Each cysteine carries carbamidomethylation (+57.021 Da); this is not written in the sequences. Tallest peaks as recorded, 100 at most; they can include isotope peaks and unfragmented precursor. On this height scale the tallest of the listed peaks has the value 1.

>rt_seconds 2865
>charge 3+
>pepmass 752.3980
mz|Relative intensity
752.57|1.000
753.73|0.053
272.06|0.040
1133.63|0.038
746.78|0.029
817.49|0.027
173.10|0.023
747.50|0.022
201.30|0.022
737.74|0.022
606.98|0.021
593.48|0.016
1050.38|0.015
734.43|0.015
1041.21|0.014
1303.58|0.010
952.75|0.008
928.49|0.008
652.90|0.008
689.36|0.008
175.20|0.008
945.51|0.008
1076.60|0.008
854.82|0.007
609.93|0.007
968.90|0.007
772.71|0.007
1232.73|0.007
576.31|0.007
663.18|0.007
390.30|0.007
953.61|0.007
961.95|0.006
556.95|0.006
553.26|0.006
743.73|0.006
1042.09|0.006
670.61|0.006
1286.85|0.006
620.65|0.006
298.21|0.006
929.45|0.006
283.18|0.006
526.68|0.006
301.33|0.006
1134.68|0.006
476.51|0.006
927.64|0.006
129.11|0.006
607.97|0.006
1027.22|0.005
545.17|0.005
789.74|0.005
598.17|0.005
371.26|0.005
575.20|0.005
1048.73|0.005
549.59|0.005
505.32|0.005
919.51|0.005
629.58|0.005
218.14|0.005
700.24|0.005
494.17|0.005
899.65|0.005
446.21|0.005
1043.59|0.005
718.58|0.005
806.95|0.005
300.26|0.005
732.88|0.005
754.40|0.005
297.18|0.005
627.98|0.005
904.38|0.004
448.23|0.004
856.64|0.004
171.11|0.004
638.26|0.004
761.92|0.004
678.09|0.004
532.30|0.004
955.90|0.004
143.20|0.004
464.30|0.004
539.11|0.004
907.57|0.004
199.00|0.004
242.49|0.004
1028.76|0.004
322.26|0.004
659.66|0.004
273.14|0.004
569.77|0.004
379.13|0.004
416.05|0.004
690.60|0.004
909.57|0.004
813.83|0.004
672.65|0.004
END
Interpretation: RYEVAPTPEATAPLREAVER - tentative, 60%
Measured neutral mass: 2254.172 Da
Ions assigned:
a1: 129.11
y1: 175.20
y11++: 606.98
p-H2O+++: 746.78
b7: 817.49
b19++: 1041.21
b9: 1043.59
y19++: 1050.38

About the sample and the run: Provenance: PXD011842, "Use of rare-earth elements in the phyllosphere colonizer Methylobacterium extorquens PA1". Source organism: Methylorubrum extorquens PA1. Sample details: strain: PA1; material: bacterial cells; setting: in planta (Arabidopsis thaliana phyllosphere). Digest: trypsin. Fragmentation: HCD; instrument: Orbitrap Fusion. Low-resolution MS/MS; allow 0.5 m/z on fragment masses.